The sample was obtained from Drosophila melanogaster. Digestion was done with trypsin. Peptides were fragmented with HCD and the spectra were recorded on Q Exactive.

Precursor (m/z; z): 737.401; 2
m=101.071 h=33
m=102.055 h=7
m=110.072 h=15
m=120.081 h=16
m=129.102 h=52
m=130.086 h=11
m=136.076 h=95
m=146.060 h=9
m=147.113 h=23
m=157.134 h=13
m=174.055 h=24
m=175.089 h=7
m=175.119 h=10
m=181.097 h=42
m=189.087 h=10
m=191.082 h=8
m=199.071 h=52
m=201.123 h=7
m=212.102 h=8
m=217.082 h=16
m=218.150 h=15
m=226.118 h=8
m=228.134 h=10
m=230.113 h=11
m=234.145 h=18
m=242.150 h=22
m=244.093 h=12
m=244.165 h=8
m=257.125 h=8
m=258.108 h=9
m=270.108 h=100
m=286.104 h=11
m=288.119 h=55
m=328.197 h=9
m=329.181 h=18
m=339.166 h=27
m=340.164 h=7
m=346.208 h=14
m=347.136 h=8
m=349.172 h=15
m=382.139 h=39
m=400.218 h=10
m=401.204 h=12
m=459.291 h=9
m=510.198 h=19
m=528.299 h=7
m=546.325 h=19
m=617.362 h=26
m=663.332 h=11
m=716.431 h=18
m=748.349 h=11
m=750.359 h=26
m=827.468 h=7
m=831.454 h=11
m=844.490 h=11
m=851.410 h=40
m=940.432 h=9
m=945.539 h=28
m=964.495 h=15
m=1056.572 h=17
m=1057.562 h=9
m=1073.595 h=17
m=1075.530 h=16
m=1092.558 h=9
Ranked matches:
1. DTAIQTQVASLQAK: almost certain, 99%
Elemental formula: C62H108N18O23; Theoretical neutral mass: 1472.7835 Da; Matched intensity: 48%; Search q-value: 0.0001; Source protein: Dynein heavy chain, cytoplasmic (Dhc64C, P37276); Protein's organism: Drosophila melanogaster; Residues whose order the peaks leave open: D1-T2
Peak labels: immonium Q at 101.071 | y1-H2O at 129.102 | y1-NH3 at 130.086 | y1 at 147.113 | a2 at 189.087 | b2-H2O at 199.071 | y2-NH3 at 201.123 | b2 at 217.082 | y2 at 218.150 | b3-H2O at 270.108 | b3 at 288.119 | y3-H2O at 328.197 | y3-NH3 at 329.181 | y3 at 346.208 | TQVA internal at 400.218 | b4 at 401.204 | y4 at 459.291 | y10-H2O(2+) at 528.299 | y5 at 546.325 | y6 at 617.362 | y7 at 716.431 | y8-NH3 at 827.468 | y8 at 844.490 | y9 at 945.539 | y10-NH3 at 1056.572 | y10 at 1073.595